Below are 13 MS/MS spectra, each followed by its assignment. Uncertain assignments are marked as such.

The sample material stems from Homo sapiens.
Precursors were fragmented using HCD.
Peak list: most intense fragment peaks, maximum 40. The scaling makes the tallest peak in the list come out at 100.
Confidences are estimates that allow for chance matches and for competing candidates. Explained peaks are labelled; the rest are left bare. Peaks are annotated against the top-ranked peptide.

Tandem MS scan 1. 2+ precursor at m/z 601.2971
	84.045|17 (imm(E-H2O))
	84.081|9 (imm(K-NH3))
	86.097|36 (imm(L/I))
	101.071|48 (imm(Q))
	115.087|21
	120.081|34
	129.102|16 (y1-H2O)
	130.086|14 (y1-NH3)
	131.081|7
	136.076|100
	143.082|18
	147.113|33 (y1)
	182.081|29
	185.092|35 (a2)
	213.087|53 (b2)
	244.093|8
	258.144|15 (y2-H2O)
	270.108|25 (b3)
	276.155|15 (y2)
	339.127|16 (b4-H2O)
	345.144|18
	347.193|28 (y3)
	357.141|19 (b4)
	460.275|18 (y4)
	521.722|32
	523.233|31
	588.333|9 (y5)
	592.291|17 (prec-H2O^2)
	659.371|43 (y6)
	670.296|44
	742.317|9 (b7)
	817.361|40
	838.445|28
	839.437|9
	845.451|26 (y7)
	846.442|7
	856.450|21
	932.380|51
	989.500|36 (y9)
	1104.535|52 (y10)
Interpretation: PDGSWAQIAEK - 99%
PTMs: none
Elemental formula: C53H80N14O18
Bonds covered: 10 of 10
Protein match: Immunoglobulin superfamily member 8 (IGSF8, Q969P0)
Organism: Homo sapiens
Precursor neutral mass: 1200.580 Da

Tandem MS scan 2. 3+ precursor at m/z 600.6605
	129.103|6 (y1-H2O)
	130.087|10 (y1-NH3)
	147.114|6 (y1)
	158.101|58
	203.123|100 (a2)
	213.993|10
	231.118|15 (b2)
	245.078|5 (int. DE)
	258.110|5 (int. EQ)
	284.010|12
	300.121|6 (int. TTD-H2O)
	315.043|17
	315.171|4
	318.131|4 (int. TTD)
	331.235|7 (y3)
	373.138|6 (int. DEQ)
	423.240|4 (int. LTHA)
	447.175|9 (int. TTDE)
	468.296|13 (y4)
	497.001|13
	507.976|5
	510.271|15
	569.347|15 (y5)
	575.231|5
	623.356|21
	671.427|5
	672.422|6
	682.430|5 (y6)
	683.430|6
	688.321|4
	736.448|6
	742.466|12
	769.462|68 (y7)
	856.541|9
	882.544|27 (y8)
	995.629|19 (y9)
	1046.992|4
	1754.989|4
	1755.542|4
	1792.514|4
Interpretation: MVTTDEQLISLTHAIK - 99%
PTMs: none
Elemental formula: C78H134N20O26S
Bonds covered: 9 of 15
Protein match: Spindle and centriole-associated protein 1 (SPICE1, Q8N0Z3)
Organism: Homo sapiens
Precursor neutral mass: 1798.960 Da

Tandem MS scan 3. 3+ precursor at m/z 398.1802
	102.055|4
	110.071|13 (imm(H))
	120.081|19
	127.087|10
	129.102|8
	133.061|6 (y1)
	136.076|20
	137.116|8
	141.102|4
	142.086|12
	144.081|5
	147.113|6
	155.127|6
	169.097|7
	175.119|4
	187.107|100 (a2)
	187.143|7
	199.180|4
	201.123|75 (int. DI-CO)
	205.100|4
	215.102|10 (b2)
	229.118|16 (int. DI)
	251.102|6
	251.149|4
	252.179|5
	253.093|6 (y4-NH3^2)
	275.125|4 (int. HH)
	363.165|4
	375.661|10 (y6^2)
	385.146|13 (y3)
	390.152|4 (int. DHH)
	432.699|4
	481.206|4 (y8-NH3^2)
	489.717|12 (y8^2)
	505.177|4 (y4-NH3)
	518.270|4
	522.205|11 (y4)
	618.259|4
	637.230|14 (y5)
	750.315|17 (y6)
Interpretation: DVDIIDHHDN - 99%
PTMs: none
Elemental formula: C49H73N15O20
Bonds covered: 6 of 9
Protein match: Filamin-A (FLNA, P21333)
Organism: Homo sapiens
Precursor neutral mass: 1191.519 Da

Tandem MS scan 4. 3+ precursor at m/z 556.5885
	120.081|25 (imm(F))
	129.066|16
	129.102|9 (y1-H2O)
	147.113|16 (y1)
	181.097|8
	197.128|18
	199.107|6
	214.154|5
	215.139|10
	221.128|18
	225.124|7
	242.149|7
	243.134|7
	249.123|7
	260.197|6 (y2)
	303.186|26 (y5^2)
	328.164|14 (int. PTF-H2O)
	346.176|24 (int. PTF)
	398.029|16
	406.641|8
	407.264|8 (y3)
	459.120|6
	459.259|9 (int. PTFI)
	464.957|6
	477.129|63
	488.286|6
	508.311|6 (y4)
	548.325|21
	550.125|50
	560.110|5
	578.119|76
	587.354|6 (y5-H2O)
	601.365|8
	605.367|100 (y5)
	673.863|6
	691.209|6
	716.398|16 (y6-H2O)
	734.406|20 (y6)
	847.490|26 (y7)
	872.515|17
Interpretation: C[+57.0215]EEC[+57.0215]IQ[+0.9840]LEPTFIK - 70%; or C[+57.0215]EEC[+57.0215]IQLEPTFIK via the M+1 peak - 20%
Protein match: Stress-induced-phosphoprotein 1 (STIP1, P31948)
Organism: Homo sapiens
Precursor neutral mass: 1666.744 Da

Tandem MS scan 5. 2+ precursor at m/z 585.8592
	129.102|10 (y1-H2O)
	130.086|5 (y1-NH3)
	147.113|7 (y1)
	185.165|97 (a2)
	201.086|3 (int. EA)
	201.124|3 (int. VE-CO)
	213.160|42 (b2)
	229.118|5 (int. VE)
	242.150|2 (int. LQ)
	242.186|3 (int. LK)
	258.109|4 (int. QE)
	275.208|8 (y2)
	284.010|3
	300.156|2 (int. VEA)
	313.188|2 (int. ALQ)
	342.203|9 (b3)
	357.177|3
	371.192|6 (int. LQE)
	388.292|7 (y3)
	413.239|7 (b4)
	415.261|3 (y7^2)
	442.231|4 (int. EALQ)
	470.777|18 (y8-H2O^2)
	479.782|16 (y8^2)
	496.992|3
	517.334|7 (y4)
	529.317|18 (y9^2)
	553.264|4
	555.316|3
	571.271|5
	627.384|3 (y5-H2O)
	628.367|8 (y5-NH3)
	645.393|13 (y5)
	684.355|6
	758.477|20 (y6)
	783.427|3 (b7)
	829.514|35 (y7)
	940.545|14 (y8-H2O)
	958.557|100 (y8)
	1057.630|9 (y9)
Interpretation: LVEALQELKK - 99%
PTMs: none
Elemental formula: C53H95N13O16
Bonds covered: 9 of 9
Protein match: Transcription elongation factor A N-terminal and central domain-containing protein 2 (TCEANC2, Q96MN5)
Organism: Homo sapiens
Precursor neutral mass: 1169.704 Da

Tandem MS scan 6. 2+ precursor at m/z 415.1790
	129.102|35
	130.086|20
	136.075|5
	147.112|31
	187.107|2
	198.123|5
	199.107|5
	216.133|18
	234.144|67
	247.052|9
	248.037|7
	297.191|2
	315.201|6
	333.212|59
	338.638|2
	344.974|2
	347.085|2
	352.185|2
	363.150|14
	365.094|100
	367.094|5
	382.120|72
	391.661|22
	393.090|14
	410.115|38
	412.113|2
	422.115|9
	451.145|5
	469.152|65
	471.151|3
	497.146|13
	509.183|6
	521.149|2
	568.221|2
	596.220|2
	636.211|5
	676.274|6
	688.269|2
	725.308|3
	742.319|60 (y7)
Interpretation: SSSVSFSE - 60%
Precursor neutral mass: 828.343 Da

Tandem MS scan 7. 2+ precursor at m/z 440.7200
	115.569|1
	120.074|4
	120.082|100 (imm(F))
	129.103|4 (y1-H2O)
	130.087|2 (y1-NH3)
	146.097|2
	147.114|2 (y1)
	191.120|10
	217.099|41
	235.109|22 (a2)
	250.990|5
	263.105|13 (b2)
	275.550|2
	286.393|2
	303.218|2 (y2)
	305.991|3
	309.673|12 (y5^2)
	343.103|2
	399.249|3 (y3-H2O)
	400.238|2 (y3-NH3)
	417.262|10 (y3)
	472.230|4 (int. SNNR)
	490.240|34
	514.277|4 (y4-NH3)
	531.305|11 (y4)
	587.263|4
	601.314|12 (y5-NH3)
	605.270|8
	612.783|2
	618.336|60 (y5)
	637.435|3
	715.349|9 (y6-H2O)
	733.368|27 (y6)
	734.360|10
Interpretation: FDSNNRK - 99%
PTMs: none
Elemental formula: C36H57N13O13
Bonds covered: 6 of 6
Precursor neutral mass: 879.425 Da

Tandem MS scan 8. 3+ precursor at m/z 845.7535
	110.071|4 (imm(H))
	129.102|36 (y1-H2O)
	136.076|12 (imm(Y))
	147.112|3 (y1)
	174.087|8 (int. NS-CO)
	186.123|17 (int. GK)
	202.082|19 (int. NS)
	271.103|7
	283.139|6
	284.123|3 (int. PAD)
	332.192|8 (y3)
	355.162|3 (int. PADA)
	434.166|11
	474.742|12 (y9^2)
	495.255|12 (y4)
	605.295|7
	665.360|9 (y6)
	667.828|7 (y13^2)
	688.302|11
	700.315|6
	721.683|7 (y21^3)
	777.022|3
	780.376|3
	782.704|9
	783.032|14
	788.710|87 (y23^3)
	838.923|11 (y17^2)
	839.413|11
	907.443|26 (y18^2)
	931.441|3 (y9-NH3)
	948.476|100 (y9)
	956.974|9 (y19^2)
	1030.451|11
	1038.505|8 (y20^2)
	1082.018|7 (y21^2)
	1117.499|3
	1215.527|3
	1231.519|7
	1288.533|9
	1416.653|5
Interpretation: [+43.0058]-KNSSYVHGGLDSNGKPADAVYGQK - 85%
PTMs: carbamylation on the N-terminus
Elemental formula: C108H167N33O38
Bonds covered: 12 of 23
Protein match: Ras GTPase-activating protein-binding protein 1 (G3BP1, Q13283)
Organism: Homo sapiens
Precursor neutral mass: 2534.239 Da

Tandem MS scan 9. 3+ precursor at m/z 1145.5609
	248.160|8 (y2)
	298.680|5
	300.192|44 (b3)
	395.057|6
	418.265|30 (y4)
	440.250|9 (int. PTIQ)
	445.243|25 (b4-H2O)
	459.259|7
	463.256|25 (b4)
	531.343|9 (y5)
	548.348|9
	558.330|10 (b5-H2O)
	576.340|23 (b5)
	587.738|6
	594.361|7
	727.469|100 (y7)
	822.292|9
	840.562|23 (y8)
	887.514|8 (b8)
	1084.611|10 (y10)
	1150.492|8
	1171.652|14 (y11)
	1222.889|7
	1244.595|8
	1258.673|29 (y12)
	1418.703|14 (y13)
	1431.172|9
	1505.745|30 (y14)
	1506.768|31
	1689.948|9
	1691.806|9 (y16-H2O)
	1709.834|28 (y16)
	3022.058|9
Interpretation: SLVYLPTIQSC[+57.0215]WNYGFSC[+57.0215]SSDELPVLGLTK - 99%
PTMs: carbamidomethylation on C11 and carbamidomethylation on C18
Elemental formula: C155H236N36O48S2
Bonds covered: 15 of 29
Protein match: Galectin-3-binding protein (LGALS3BP, Q08380)
Organism: Homo sapiens
Precursor neutral mass: 3433.661 Da

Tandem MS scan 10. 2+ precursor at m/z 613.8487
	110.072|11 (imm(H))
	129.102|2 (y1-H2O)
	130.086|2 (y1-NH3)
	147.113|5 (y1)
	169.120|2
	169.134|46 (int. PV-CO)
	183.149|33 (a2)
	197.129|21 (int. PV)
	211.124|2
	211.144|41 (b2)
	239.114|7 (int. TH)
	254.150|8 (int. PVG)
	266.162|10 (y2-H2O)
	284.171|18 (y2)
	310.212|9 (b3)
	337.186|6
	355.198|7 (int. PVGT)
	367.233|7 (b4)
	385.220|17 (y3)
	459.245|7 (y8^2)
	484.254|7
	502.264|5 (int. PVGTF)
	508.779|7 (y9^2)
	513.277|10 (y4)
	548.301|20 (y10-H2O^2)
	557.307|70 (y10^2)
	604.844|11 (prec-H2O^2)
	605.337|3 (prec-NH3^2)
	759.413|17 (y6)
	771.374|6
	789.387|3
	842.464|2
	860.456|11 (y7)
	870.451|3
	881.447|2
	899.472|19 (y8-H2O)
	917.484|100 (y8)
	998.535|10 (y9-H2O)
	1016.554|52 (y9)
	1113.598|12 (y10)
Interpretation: LPVGTFVQTHK - 99%
PTMs: none
Elemental formula: C57H91N15O15
Bonds covered: 9 of 10
Protein match: Transcription elongation factor A N-terminal and central domain-containing protein 2 (TCEANC2, Q96MN5)
Organism: Homo sapiens
Precursor neutral mass: 1225.683 Da

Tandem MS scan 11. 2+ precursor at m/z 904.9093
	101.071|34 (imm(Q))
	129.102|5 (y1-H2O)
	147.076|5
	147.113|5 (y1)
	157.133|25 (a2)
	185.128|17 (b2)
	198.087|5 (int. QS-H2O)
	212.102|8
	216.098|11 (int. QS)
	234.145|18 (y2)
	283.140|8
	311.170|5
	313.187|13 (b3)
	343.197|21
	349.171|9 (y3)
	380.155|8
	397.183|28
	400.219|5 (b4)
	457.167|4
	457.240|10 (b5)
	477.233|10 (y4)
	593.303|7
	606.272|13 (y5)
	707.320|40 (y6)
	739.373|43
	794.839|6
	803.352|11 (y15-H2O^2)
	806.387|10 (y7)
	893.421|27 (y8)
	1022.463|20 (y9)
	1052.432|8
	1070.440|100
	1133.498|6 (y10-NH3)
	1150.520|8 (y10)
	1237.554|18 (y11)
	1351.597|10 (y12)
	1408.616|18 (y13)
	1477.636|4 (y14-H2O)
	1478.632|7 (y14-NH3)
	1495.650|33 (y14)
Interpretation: ALQSGNSQESVTEQDSK via the M+1 peak - 90%
PTMs: none
Elemental formula: C71H118N22O33
Bonds covered: 15 of 16
Precursor neutral mass: 1807.804 Da (M+1 peak)

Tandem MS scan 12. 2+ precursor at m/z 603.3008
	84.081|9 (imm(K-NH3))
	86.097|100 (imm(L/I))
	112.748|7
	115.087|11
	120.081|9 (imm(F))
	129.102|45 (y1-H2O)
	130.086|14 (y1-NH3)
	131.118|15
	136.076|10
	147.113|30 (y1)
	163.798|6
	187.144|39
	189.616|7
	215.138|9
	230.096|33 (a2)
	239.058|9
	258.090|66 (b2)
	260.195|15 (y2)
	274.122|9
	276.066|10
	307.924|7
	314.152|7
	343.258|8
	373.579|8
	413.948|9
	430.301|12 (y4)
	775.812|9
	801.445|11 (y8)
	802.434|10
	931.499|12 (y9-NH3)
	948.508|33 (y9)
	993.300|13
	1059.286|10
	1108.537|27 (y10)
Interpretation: PC[+57.0215]FAQGDGLIK - 99%
PTMs: carbamidomethylation on C2
Elemental formula: C53H84N14O16S
Bonds covered: 6 of 10
Protein match: 26S proteasome non-ATPase regulatory subunit 13 (PSMD13, Q9UNM6)
Organism: Homo sapiens
Precursor neutral mass: 1204.587 Da

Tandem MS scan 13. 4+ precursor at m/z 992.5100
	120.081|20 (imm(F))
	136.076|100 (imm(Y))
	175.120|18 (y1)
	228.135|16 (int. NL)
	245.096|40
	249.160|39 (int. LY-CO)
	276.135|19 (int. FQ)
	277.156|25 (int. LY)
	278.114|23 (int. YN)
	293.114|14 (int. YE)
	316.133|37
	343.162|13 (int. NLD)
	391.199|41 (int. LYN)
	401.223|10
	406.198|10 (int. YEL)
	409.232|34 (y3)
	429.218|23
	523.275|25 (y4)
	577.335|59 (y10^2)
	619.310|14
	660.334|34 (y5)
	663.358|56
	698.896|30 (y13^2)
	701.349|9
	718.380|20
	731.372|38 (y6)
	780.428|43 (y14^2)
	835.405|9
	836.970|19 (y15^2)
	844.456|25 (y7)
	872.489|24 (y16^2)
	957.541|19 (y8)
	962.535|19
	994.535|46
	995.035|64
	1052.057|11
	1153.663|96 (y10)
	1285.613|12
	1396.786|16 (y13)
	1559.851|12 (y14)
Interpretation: YRLYNLDVFQYELYN[+0.9840]PMALYGSVPVLLAHNPHR - 35%; or YRLYN[+0.9840]LDVFQYELYNPMALYGSVPVLLAHNPHR - 25%; or YRLYNLDVFQ[+0.9840]YELYNPMALYGSVPVLLAHNPHR - 20%; or YRLYNLDVFQYELYNPMALYGSVPVLLAHNPHR via the M+1 peak - 5%
Protein match: Neutral alpha-glucosidase AB (GANAB, Q14697)
Organism: Homo sapiens
Precursor neutral mass: 3966.011 Da